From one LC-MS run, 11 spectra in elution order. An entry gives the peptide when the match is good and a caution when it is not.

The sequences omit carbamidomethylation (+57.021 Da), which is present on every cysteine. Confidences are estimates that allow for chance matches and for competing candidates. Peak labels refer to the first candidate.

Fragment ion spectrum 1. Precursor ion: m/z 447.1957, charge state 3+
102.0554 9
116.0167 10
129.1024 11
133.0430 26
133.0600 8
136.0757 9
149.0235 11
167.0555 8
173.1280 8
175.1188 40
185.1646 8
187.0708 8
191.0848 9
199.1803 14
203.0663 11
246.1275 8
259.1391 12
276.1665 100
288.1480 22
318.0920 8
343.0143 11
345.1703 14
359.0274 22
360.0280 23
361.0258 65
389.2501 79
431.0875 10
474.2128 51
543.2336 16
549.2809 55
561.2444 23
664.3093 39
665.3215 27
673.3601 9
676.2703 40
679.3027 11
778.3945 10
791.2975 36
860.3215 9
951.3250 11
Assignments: {"y1": 175.1188, "y2": 276.1665, "y3": 389.2501, "y4": 549.2809, "y5": 664.3093, "b2": 288.1480, "b3": 345.1703, "b4": 474.2128, "b5": 561.2444, "b6": 676.2703, "b7": 791.2975, "b8": 951.3250, "y2-17": 259.1391, "b5-18": 543.2336, "int. GE": 187.0708, "int. SD": 203.0663, "int. SDD": 318.0920, "immonium E": 102.0554, "immonium C(cam)": 133.0430}
Putative IDs:
#1 RMGESDDCITR (99%)

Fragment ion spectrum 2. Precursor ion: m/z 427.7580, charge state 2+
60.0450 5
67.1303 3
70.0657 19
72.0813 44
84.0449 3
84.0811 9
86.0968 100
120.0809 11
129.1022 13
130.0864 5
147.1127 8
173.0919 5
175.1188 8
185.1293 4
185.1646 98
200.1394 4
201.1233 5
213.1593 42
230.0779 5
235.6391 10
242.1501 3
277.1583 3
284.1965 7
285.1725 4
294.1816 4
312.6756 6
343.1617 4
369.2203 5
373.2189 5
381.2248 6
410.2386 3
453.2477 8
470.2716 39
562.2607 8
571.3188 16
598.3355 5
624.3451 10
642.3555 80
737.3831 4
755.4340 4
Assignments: {"y1": 175.1188, "y3": 373.2189, "y4": 470.2716, "y4^2+": 235.6391, "y5": 571.3188, "y6": 642.3555, "y7": 755.4340, "b2": 213.1593, "b3": 284.1965, "y4-17": 453.2477, "y5-18^2+": 277.1583, "y6-18": 624.3451, "y6-18^2+": 312.6756, "y7-18^2+": 369.2203, "a2": 185.1646, "int. AT": 173.0919, "int. IA": 185.1293, "immonium P": 70.0657, "immonium V": 72.0813, "immonium L/I": 86.0968}
Putative IDs:
#1 VIATPPTR (99%)

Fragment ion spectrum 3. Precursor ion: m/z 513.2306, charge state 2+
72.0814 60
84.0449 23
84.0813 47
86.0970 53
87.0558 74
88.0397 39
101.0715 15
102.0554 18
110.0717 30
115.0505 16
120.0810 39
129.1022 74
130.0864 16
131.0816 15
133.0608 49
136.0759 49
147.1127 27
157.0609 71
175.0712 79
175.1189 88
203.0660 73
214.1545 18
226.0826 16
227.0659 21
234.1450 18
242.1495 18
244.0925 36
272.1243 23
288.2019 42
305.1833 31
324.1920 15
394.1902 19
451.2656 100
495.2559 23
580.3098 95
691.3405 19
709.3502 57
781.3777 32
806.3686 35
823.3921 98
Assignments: {"y1": 175.1189, "y2": 288.2019, "y3": 451.2656, "y4": 580.3098, "y5": 709.3502, "y6": 823.3921, "b2": 203.0660, "y5-18": 691.3405, "y6-17": 806.3686, "a2": 175.0712, "int. NE-18": 226.0826, "int. NE": 244.0925, "immonium E-18": 84.0449, "immonium L/I": 86.0970, "immonium N": 87.0558, "immonium D": 88.0397, "immonium E": 102.0554, "immonium Y": 136.0759}
Putative IDs:
#1 SDNEEYLR (99%)

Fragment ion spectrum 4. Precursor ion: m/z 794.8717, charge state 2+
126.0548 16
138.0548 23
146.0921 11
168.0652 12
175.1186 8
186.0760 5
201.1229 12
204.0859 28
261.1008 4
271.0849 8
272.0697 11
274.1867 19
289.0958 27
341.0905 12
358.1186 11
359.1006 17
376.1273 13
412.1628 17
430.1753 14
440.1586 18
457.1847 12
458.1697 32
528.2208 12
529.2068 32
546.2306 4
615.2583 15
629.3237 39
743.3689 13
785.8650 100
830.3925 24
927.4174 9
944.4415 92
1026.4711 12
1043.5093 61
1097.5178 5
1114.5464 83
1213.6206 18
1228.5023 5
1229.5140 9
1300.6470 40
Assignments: {"y1": 175.1186, "y2": 274.1867, "y5": 629.3237, "y6": 743.3689, "y7": 830.3925, "y8": 944.4415, "y9": 1043.5093, "y10": 1114.5464, "y11": 1213.6206, "y12": 1300.6470, "b2": 289.0958, "b3": 376.1273, "b5": 546.2306, "y8-17": 927.4174, "y10-17": 1097.5178, "b2-18": 271.0849, "b2-17": 272.0697, "b3-18": 358.1186, "b3-17": 359.1006, "b4-18": 457.1847, "b4-17": 458.1697, "b5-18": 528.2208, "b5-17": 529.2068, "a2": 261.1008, "precursor-18^2+": 785.8650}
Putative IDs:
#1 QCSVAVNSNPEEVR (99%)

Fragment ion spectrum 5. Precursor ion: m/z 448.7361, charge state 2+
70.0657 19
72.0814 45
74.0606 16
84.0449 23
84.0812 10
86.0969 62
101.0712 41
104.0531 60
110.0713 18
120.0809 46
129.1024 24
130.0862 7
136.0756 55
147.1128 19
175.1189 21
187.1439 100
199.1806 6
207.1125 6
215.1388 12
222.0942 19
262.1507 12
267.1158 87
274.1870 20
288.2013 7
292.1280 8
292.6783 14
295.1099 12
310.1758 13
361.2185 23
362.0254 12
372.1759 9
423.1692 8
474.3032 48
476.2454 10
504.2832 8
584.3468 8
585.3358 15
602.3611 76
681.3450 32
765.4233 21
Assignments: {"y1": 175.1189, "y2": 262.1507, "y3": 361.2185, "y4": 474.3032, "y5": 602.3611, "y6": 765.4233, "b2": 295.1099, "b3": 423.1692, "y5-18": 584.3468, "y5-17": 585.3358, "y5-18^2+": 292.6783, "a2": 267.1158, "int. YQ": 292.1280, "int. YQLV": 504.2832, "immonium V": 72.0814, "immonium Q-17": 84.0449, "immonium L/I": 86.0969, "immonium Q": 101.0712, "immonium M": 104.0531, "immonium Y": 136.0756}
Putative IDs:
#1 MYQLVSR (99%)

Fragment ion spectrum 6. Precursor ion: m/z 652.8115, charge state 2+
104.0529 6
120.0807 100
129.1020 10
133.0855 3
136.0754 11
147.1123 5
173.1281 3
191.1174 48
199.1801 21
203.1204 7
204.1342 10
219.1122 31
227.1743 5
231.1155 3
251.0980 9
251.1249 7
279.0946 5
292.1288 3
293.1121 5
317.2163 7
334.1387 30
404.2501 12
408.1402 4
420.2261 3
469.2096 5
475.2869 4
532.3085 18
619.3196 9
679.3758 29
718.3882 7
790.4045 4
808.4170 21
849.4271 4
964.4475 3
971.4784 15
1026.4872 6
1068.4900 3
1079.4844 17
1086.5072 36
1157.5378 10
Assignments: {"y1": 147.1123, "y2": 204.1342, "y3": 317.2163, "y4": 404.2501, "y5": 475.2869, "y6": 532.3085, "y7": 679.3758, "y8": 808.4170, "y9": 971.4784, "y10": 1086.5072, "y11": 1157.5378, "b2": 219.1122, "b3": 334.1387, "y1-18": 129.1020, "y8-18": 790.4045, "y10-18": 1068.4900, "a2": 191.1174, "int. DY": 279.0946, "int. YE": 293.1121, "int. DYE": 408.1402, "immonium F": 120.0807, "immonium Y": 136.0754}
Putative IDs:
#1 FADYEFGASLGK (99%)
Probably co-isolated: LIDDMVAQCLK, charge 2, m/z 653.33; its peaks: b2 227.1743, y3 420.2261, y5 619.3196, y6 718.3882, y7 849.4271, y9 1079.4844

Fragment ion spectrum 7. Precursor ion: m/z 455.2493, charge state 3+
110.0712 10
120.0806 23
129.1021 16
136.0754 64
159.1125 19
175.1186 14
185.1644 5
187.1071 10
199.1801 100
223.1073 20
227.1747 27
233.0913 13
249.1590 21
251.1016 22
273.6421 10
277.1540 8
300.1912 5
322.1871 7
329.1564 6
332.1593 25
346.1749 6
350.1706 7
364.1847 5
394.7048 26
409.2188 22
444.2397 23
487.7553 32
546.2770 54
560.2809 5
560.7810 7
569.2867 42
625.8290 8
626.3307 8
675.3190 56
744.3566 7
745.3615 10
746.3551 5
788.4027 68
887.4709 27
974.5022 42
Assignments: {"y1": 175.1186, "y2": 322.1871, "y3": 409.2188, "y4": 546.2770, "y4^2+": 273.6421, "y5": 675.3190, "y6": 788.4027, "y6^2+": 394.7048, "y7": 887.4709, "y7^2+": 444.2397, "y8": 974.5022, "y8^2+": 487.7553, "y9^2+": 569.2867, "y10^2+": 625.8290, "b2": 227.1747, "y5-18^2+": 329.1564, "y9-18^2+": 560.2809, "a2": 199.1801, "int. SV-28": 159.1125, "int. SV": 187.1071, "int. YS-28": 223.1073, "int. YS-18": 233.0913, "int. LY-28": 249.1590, "int. YS": 251.1016, "int. LY": 277.1540, "int. SVL": 300.1912, "int. YSV-18": 332.1593, "int. LYS-18": 346.1749, "int. YSV": 350.1706, "int. LYS": 364.1847, "immonium H": 110.0712, "immonium F": 120.0806, "immonium Y": 136.0754, "y9-18^2+ iso1": 560.7810, "y10^2+ iso1": 626.3307}
Putative IDs:
#1 ILYSVLEHSFR (99%)

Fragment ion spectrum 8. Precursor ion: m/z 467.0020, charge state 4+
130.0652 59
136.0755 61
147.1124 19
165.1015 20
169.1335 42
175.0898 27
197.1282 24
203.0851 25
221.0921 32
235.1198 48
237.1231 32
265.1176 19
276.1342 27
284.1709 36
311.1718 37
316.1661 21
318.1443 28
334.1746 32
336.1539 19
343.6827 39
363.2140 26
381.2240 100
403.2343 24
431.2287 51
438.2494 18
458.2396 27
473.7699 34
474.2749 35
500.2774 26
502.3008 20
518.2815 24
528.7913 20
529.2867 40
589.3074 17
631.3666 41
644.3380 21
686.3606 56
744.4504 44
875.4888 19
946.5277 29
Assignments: {"y1": 147.1124, "y2": 284.1709, "y3": 381.2240, "y4": 518.2815, "y5": 631.3666, "y6": 744.4504, "y7": 875.4888, "y7^2+": 438.2494, "y8": 946.5277, "y8^2+": 473.7699, "b2": 221.0921, "b3": 334.1746, "b4": 431.2287, "b6": 644.3380, "y3-18": 363.2140, "y9-17^2+": 529.2867, "b3-18": 316.1661, "a4": 403.2343, "int. PV-28": 169.1335, "int. AM-28": 175.0898, "int. PV": 197.1282, "int. AM": 203.0851, "int. HP": 235.1198, "int. FQ": 276.1342, "int. PVN": 311.1718, "int. PVNF": 458.2396, "immonium Y": 136.0755, "y8^2+ iso1": 474.2749}
Putative IDs:
#1 YGLPVNFQAMLIHPHK (99%)

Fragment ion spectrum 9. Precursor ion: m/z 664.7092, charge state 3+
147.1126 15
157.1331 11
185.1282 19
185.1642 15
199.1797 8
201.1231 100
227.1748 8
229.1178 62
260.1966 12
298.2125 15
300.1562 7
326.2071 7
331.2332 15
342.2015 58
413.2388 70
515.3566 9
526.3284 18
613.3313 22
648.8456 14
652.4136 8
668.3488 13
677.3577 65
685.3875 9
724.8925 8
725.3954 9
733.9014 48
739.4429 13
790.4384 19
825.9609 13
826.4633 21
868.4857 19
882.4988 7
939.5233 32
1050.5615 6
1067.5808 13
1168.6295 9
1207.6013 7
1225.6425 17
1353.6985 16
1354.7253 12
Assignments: {"y1": 147.1126, "y2": 260.1966, "y3": 331.2332, "y5": 515.3566, "y6": 652.4136, "y7": 739.4429, "y8": 868.4857, "y9": 939.5233, "y10": 1067.5808, "y11": 1168.6295, "y12": 1225.6425, "y12^2+": 613.3313, "y13^2+": 648.8456, "y14": 1353.6985, "y14^2+": 677.3577, "y15^2+": 733.9014, "y16^2+": 790.4384, "y17^2+": 825.9609, "y18^2+": 882.4988, "b2": 229.1178, "b3": 342.2015, "b4": 413.2388, "y10-17": 1050.5615, "y14-18^2+": 668.3488, "y15-18^2+": 724.8925, "a2": 201.1231, "int. LA-28": 157.1331, "int. LA": 185.1282, "int. IL-28": 199.1797, "int. IL": 227.1748, "int. ILA": 298.2125, "y15-18^2+ iso1": 725.3954, "y17^2+ iso1": 826.4633}
Putative IDs:
#1 DILAILGAGTQAESHALALK (99%)

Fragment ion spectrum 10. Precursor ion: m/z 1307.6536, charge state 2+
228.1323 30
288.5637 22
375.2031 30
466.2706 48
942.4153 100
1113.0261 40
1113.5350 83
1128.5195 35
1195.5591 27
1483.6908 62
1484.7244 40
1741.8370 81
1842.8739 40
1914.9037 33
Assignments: {"y4": 466.2706, "y9": 942.4153, "y11": 1128.5195, "y15": 1483.6908, "b2": 228.1323, "b3": 375.2031}
Putative IDs:
#1 LNFIDVATGSLGQGLSVGCGMAYVGK (60%)
#2 other (40%)

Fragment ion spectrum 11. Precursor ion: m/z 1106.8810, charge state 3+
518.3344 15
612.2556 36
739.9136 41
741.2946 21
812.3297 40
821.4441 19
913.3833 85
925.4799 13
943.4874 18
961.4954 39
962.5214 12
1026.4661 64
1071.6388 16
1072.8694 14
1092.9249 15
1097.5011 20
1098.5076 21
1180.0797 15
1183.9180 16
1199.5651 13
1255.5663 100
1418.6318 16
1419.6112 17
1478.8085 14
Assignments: {"y4": 612.2556, "y5": 741.2946, "y6": 812.3297, "y7": 913.3833, "y8": 1026.4661, "y9": 1097.5011, "y11": 1255.5663, "y12": 1418.6318, "b10": 961.4954, "b15": 1478.8085, "b10-18": 943.4874, "int. PPPLL": 518.3344, "y9 iso1": 1098.5076}
Putative IDs:
#1 IAGFSPSLSTPPPLLYASTYGTAITAECYNR (90%)

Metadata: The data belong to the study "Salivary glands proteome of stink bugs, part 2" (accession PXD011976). Species of origin: Nezara viridula. Sample conditions: material: salivary glands; sex and stage: mature female; extract: soluble protein extract, trypsin digest. Peptides were produced with trypsin as the protease. Measured on Q Exactive Plus.